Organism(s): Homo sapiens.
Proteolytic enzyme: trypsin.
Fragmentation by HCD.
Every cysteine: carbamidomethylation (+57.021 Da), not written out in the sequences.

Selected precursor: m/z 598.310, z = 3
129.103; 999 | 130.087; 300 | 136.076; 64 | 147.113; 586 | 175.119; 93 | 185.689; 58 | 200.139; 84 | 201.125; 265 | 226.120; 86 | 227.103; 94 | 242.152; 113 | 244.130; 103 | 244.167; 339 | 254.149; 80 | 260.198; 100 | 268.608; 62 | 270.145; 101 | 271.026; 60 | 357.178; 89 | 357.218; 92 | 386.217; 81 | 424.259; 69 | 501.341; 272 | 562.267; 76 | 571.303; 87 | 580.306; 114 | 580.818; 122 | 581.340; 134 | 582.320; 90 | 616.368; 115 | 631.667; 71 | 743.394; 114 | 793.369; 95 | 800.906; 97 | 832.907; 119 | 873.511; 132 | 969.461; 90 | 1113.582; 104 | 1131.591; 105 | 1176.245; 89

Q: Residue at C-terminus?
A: Lysine [K].

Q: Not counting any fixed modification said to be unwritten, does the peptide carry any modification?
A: Yes, it is modified: oxidation on M6.

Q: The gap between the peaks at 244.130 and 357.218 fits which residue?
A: The spacing comes out at 113.088. That corresponds to leucine or isoleucine (L/I), residue mass 113.084.

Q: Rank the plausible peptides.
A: KDISAM[Oxidation]EEEKDQLIK
ID confidence: confident

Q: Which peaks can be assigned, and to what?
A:
y1-H2O	129.10
y1-NH3	130.09
y1	147.11
b2-H2O	226.12
b2-NH3	227.10
b2	244.13
y2	260.20
internal DQL	357.18
b3	357.22
y4	501.34
y5	616.37
y14-CH4SO²⁺	800.91
y14²⁺	832.91
y7	873.51
y9-H2O	1113.58
y9	1131.59

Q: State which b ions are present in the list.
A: b2 and b3.

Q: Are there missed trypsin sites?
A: 2, namely after K1 and K10.